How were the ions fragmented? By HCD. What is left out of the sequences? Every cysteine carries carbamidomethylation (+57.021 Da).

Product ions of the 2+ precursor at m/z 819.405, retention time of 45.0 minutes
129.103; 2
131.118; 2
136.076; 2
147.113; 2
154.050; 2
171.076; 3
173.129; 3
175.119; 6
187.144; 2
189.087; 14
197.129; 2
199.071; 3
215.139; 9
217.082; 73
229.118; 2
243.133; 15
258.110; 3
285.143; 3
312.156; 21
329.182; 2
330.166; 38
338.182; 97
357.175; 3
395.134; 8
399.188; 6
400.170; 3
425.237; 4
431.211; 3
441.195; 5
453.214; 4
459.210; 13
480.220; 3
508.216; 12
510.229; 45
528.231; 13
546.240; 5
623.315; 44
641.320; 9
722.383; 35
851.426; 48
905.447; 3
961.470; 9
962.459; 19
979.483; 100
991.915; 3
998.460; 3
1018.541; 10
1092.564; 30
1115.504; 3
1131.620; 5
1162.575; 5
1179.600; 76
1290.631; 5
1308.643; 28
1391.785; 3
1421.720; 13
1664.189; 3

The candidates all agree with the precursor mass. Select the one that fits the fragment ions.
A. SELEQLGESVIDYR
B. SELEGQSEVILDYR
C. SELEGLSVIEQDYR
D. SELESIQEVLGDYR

Best fit: D

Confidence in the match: 99%
Fragment matches: y1 175.119, y2 338.182, y3 453.214, y4 510.229, y5 623.315, y6 722.383, y7 851.426, y8 979.483, y9 1092.564, y10 1179.600, y11 1308.643, y12 1421.720, b2 217.082, b3 330.166, b4 459.210, b5 546.240, y8-H2O 961.470, y8-NH3 962.459, y10-NH3 1162.575, y11-H2O 1290.631, b2-H2O 199.071, b3-H2O 312.156, b4-H2O 441.195, b5-H2O 528.231, b6-H2O 641.320, b9-NH3 998.460, a2 189.087, a4 431.211, int EL-CO 215.139, int EV 229.118, int EL 243.133, int QE 258.110, int SIQ 329.182, int QEV 357.175, imm. Y 136.076